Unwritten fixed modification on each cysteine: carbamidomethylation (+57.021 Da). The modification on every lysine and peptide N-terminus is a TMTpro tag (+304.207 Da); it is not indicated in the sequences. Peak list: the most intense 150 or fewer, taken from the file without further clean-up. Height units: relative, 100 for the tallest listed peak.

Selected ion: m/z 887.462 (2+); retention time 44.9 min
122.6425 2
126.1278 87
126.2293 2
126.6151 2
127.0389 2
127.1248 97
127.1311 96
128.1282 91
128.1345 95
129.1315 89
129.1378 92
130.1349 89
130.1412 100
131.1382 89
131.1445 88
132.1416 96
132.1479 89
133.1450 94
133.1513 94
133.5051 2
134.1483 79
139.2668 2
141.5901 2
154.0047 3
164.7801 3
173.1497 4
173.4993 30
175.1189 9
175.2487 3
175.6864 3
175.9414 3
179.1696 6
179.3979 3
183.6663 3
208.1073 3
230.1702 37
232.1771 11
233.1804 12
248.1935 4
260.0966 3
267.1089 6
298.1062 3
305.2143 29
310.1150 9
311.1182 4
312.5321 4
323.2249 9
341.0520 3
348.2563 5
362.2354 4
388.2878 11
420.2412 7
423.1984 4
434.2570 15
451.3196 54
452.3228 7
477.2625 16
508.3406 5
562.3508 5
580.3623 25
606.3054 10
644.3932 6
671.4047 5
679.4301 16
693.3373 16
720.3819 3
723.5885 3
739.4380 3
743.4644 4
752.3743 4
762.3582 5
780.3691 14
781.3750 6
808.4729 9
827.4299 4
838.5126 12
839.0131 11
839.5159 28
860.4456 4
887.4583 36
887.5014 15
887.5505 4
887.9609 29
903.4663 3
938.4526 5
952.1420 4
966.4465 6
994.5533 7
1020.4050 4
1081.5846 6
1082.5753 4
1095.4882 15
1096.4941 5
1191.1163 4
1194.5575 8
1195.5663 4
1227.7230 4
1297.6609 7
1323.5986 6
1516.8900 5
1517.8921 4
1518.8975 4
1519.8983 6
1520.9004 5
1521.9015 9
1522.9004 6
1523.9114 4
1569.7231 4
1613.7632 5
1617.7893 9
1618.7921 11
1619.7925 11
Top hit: GDESSWEVEK
Confidence: very high, 99%
Modified residues: only the fixed ones
Molecular formula: C65[13C]14H122N14[15N]4O27
Intensity explained: 80%
Bonds covered: 9 of 9
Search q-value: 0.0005
Precursor neutral mass: 1772.909 Da
Annotation:
126.1278,reporter
127.1248,reporter
127.1311,reporter
128.1282,reporter
128.1345,reporter
129.1315,reporter
129.1378,reporter
130.1349,reporter
130.1412,reporter
131.1382,reporter
131.1445,reporter
132.1416,reporter
132.1479,reporter
133.1450,reporter
133.1513,reporter
134.1483,reporter
305.2143,cleaved tag
362.2354,b1
451.3196,y1
452.3228,y1 iso1
477.2625,b2
562.3508,y2-H2O
580.3623,y2
606.3054,b3
679.4301,y3
693.3373,b4
752.3743,a5
762.3582,b5-H2O
780.3691,b5
781.3750,b5 iso1
808.4729,y4
887.4583,parent^2
887.9609,parent^2 iso1
938.4526,a6
966.4465,b6
994.5533,y5
1081.5846,y6
1095.4882,b7
1096.4941,b7 iso1
1194.5575,b8
1195.5663,b8 iso1
1297.6609,y8
1323.5986,b9

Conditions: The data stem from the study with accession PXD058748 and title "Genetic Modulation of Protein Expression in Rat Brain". Origin (species): Rattus norvegicus. Sample conditions: material: whole brain. Digestion was done with trypsin. Which instrument and fragmentation? Orbitrap Fusion and HCD.